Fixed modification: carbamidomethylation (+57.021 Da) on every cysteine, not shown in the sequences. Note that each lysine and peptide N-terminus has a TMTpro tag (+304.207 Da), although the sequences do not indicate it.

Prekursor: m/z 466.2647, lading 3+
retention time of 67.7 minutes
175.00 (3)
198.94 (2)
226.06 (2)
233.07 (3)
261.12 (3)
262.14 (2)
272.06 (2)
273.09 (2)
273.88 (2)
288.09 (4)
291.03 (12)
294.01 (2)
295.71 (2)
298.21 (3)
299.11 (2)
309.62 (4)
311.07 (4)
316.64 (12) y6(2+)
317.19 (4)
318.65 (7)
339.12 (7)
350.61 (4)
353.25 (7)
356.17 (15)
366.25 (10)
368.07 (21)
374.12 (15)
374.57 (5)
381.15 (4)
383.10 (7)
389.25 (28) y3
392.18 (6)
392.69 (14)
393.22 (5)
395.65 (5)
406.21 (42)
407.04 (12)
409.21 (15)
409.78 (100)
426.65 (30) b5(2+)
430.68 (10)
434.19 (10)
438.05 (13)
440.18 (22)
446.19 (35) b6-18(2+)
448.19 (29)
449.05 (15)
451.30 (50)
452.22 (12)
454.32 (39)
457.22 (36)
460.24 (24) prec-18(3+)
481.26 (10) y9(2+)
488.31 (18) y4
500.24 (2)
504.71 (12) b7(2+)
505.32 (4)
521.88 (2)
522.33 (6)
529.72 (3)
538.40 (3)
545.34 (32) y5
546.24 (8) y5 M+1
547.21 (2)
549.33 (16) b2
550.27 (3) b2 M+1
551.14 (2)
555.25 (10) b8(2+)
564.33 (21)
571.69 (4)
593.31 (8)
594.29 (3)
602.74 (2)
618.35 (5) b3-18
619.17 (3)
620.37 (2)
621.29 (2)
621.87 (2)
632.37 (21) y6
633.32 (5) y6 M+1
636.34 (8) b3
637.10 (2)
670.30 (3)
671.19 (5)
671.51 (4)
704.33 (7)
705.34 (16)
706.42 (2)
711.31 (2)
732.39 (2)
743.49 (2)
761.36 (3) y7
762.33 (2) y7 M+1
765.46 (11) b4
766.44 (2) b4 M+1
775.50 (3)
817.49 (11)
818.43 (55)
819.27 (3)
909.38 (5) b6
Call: MLSESGVTLR (very likely, 90%)
Modified residues: only the fixed ones
Formula: C53[13C]7H106N14[15N]2O19S
Calculated mass: 1395.7716 Da
Backbone bonds with an ion: 8 of 9

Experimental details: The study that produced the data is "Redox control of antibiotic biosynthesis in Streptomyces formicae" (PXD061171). Species: Streptomyces formicae. Sample details: material: whole-cell biomass; medium: SFM agar; time: 5 days growth. Proteolysis was carried out with trypsin. Mass spectrometer: Orbitrap Eclipse. Fragmentation method: CID. MS2 resolution: low (0.5 m/z tolerance).